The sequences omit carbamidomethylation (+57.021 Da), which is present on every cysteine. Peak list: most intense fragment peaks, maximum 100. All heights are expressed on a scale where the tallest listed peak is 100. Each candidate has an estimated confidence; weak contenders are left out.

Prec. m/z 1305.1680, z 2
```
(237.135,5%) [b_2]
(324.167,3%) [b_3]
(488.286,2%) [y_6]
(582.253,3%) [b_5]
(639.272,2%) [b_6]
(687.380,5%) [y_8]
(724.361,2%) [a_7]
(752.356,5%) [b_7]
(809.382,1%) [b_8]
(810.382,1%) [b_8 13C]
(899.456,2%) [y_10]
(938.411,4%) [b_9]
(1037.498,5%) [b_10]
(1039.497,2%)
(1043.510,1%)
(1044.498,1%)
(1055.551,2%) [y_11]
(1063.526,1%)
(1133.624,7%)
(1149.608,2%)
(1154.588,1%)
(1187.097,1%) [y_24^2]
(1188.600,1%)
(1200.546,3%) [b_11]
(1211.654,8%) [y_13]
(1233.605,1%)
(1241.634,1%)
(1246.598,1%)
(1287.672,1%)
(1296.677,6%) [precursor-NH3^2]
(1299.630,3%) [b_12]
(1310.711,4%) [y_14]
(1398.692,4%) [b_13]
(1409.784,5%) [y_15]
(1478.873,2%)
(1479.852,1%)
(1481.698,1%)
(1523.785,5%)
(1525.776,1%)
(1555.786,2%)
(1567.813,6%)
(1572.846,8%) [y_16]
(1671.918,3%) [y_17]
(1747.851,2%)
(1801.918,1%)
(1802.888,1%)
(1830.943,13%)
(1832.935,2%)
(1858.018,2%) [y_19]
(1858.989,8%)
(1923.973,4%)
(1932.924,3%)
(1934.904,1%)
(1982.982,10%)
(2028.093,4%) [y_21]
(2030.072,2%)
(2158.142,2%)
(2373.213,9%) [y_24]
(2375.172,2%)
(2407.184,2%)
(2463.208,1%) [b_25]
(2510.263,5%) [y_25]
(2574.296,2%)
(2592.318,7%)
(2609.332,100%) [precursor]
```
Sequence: VHSEEGLGEVYVVGVRPDAQGGGLGK (confident)
Error: -1.2 ppm; Share of listed intensity explained: 67%; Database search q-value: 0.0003; Species: Streptomyces rimosus; Order not shown by the fragments: G14-V15, P17-D18, A19-Q20, G21-G25

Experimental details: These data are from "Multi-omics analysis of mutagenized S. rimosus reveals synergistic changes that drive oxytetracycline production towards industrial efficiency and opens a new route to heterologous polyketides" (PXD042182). The material is from Streptomyces rimosus subsp. rimosus. Protein cleavage by trypsin. Analysis was carried out on Q Exactive HF. Fragments with a clear isotope pattern were recalculated as singly charged ions.